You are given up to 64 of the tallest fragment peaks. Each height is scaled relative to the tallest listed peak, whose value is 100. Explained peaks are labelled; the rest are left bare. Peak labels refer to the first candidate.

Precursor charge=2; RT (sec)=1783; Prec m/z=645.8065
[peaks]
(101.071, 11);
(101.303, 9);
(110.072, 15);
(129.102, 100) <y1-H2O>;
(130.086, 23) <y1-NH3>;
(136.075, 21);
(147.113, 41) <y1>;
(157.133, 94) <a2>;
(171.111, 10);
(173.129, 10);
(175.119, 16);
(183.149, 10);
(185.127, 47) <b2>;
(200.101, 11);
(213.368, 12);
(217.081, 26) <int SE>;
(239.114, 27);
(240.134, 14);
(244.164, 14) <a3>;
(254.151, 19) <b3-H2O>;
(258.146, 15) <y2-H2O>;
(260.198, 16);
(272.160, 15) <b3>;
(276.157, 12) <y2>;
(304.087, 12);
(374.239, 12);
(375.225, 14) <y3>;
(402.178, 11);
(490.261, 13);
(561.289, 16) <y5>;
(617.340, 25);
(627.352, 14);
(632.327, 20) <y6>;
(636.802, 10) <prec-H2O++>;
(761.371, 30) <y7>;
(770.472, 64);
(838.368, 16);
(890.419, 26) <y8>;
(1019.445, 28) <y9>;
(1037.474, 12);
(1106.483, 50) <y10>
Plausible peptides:
  ALSEEEAADVEK - high
Calculated mass: 1289.5987 Da
Precursor mass error: -0.2 ppm
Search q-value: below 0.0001
Observed mass: 1289.598 Da
Residues the ladder does not order: A1-L2, A8-D9

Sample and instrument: Organism of origin: Maribacter sp. MAR_2009_72. The sample: strain: MAR_2009_72 (DSM 29384); material: cells; medium: HaHa_100V with 0.3 g/L casamino acids; treatment: galactose; dose: 2 g/L; time: harvest at OD600 0.25. Proteolysis was carried out with trypsin. Mass spectrometer Q Exactive HF, fragmentation HCD.